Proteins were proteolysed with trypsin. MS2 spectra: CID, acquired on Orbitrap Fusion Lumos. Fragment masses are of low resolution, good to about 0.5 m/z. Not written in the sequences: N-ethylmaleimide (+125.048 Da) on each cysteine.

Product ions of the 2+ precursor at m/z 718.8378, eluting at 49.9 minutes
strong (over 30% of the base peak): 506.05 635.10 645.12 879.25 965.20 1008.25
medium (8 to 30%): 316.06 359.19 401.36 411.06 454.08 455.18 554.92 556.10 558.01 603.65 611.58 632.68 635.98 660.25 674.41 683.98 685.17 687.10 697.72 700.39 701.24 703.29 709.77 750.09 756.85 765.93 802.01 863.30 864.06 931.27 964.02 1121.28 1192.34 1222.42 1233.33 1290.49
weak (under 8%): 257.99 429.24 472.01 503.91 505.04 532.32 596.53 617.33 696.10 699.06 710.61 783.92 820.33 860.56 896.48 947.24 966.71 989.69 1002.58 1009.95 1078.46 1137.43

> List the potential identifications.
FPAIEEDEPAYR (very high, 99%)

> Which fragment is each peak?
1008.25: y(8), 645.12: y(11)++, 506.05: y(4), 635.10: y(5), 879.25: y(7), 709.77: parent-H2O++, 1121.28: y(9), 1192.34: y(10), 750.09: y(6), 802.01: b(7), 931.27: b(8), 687.10: b(6), 558.01: b(5), 411.06: b(4)-H2O, 635.98: y(5) isotope, 316.06: b(3), 429.24: b(4), 596.53: y(10)++

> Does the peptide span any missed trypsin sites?
Missed cleavages: none.